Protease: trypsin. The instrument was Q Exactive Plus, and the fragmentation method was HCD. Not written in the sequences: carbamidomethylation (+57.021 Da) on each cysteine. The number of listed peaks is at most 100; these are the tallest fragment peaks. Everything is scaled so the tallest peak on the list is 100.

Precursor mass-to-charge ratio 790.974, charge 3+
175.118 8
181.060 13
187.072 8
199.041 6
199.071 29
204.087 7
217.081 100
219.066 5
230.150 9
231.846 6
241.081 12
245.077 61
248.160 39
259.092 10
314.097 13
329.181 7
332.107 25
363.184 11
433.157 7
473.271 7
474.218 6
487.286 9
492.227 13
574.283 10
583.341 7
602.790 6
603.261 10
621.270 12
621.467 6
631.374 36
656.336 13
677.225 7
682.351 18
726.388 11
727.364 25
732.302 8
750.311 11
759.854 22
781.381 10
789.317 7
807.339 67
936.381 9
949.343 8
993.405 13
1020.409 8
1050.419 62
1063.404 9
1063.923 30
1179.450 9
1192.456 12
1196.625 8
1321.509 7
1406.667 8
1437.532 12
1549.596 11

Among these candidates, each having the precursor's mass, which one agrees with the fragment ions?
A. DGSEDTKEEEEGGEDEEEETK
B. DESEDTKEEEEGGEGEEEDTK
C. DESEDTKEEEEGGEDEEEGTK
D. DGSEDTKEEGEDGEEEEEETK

Which one? B, DESEDTKEEEEGGEGEEEDTK.

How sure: confident
Peak annotations: y2 248.160, y3 363.184, y4 492.227, y5 621.270, y6 750.311, y7 807.339, y8 936.381, y9 993.405, y10 1050.419, y11 1179.450, y13 1437.532, y18²⁺ 1020.409, y19²⁺ 1063.923, b2 245.077, b3 332.107, b6 677.225, b9 1063.404, b10 1192.456, b11 1321.509, y2-H2O 230.150, y4-H2O 474.218, y5-H2O 603.261, y6-H2O 732.302, y7-H2O 789.317, y14-NH3 1549.596, b3-H2O 314.097, a2 217.081, int. EG 187.072, int. EE-H2O 241.081, int. EE 259.092, int. SEDT 433.157